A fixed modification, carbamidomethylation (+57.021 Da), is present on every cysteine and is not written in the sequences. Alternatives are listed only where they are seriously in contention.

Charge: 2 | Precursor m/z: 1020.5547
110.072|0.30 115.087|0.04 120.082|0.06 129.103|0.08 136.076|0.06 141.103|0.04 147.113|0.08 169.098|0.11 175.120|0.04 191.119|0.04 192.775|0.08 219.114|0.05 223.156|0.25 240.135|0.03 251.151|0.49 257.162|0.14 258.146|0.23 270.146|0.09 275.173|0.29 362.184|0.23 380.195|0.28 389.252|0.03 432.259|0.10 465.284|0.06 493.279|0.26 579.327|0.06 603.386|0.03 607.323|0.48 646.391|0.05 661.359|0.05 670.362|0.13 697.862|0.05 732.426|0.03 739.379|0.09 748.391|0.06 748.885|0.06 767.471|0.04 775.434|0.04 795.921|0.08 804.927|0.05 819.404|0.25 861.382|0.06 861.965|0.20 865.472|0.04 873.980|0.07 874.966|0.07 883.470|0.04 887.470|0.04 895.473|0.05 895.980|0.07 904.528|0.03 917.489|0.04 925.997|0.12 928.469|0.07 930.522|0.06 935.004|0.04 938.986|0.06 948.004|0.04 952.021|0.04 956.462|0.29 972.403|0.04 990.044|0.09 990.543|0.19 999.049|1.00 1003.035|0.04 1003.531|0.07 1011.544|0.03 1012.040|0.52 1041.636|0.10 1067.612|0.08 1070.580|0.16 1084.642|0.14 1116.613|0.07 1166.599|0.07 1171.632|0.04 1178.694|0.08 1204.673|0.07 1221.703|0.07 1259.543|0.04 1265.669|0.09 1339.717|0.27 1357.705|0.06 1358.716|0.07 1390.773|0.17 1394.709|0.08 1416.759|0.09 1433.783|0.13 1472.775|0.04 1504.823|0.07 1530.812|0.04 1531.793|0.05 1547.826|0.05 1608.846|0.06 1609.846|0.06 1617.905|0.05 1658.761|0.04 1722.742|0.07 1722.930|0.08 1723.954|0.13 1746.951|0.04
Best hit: HLEINPDHPIVETLR[Deamidated]QK (fairly high) / HLEINPDHPIVETLRQ[Deamidated]K (very low)
Modified residues: citrullination on R15
Chemical formula: C90H146N26O28
Mass error: +7.3 ppm
Intensity explained: 55%
Observed mass: 2039.095 Da
Order not fixed by the main ion series: P6-D7, P9-I10
Marked peaks for the first candidate:
mz,ion
147.113,y(1)
275.173,y(2)
432.259,y(3)
646.391,y(5)
775.434,y(6)
1084.642,y(9)
1221.703,y(10)
1433.783,y(12)
1547.826,y(13)
895.473,y(15)^2
952.021,y(16)^2
251.151,b(2)
380.195,b(3)
493.279,b(4)
607.323,b(5)
819.404,b(7)
956.462,b(8)
1166.599,b(10)
1265.669,b(11)
1394.709,b(12)
697.862,b(12)^2
748.391,b(13)^2
1608.846,b(14)
804.927,b(14)^2
883.470,b(15)^2
129.103,y(1)-H2O
257.162,y(2)-H2O
258.146,y(2)-NH3
1067.612,y(9)-NH3
1204.673,y(10)-NH3
1416.759,y(12)-NH3
362.184,b(3)-H2O
739.379,b(13)-H2O^2
795.921,b(14)-H2O^2
938.986,b(16)-NH3^2
223.156,a(2)
465.284,a(4)
579.327,a(5)
928.469,a(8)
1011.544,precursor-H2O^2
1012.040,precursor-NH3^2
110.072,Imm-H
895.980,y(15)^2+i
1609.846,b(14)+i

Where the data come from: Sample species: Homo sapiens. The sample: material: saliva; clinical group: healthy. enzyme=trypsin. The method of fragmentation was HCD.